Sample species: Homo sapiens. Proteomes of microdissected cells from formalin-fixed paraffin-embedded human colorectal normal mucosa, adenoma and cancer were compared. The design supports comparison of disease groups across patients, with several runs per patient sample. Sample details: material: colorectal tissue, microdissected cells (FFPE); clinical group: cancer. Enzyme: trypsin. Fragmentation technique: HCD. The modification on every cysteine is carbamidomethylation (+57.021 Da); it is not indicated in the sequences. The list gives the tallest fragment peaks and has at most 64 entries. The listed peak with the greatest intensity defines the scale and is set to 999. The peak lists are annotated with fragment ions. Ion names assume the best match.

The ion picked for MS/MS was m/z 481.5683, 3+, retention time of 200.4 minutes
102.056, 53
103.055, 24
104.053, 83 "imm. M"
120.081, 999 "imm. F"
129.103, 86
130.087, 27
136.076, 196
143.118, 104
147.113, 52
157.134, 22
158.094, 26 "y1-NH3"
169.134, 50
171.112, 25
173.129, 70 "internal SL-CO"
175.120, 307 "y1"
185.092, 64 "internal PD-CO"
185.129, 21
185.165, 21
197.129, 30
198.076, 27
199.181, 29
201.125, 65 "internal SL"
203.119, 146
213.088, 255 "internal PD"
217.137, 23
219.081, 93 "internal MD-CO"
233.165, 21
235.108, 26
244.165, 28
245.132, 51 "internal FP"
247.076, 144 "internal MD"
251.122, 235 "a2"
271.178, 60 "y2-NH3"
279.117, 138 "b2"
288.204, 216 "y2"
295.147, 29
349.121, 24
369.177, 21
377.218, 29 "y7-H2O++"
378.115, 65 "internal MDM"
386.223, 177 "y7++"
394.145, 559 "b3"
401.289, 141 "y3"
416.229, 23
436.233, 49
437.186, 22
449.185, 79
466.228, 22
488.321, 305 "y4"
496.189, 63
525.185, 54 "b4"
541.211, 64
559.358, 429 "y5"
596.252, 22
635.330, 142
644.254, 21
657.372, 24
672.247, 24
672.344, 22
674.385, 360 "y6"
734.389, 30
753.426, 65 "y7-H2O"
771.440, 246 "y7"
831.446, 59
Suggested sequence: FMDMFPDASLIR - confident
Monoisotopic mass: 1441.6734 Da; Mass error: +6.7 ppm; Backbone bonds with an ion: 10 of 11; Source protein: ATP-dependent RNA helicase SUPV3L1, mitochondrial (SUPV3L1, Q8IYB8); Measured neutral mass: 1441.683 Da; Order not shown by the fragments: F1-M2